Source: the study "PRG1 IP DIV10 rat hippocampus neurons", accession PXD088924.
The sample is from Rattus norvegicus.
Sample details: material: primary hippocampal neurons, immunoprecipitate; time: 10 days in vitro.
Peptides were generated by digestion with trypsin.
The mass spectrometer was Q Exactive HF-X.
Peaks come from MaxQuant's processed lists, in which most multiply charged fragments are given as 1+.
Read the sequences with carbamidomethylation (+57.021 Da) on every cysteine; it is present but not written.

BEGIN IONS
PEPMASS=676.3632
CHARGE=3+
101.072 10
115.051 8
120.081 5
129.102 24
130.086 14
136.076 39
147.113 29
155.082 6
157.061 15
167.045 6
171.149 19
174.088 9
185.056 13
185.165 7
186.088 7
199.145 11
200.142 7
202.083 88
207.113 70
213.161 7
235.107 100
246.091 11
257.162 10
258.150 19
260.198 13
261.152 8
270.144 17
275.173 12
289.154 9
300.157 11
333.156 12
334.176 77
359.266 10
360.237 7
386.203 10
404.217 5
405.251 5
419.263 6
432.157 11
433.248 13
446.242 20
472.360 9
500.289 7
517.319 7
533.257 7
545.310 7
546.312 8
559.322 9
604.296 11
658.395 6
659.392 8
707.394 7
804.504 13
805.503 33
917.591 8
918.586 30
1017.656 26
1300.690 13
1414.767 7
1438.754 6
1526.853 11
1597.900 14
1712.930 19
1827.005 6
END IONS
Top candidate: SNIDALLGRLEQIAEEQK (almost certain, 99%)
Modifications: none | Elemental formula: C86H147N25O31 | Calculated monoisotopic mass: 2026.0695 Da | Precursor error: -0.8 ppm | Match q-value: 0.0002 | From protein: RALY heterogeneous nuclear ribonucleoprotein (Raly, E9PTI6) | Residues: 183-200 | Species: Rattus norvegicus | Precursor neutral mass: 2026.068 Da
Explained peaks:
* 147.113 = y1
* 275.173 = y2
* 404.217 = y3
* 533.257 = y4
* 604.296 = y5
* 1300.690 = y11
* 707.394 = y12++
* 1526.853 = y13
* 1597.900 = y14
* 1712.930 = y15
* 202.083 = b2
* 129.102 = y1-H2O
* 130.086 = y1-NH3
* 257.162 = y2-H2O
* 258.150 = y2-NH3
* 386.203 = y3-H2O
* 185.056 = b2-NH3
* 174.088 = a2
* 300.157 = IDA internal
* 101.072 = immonium Q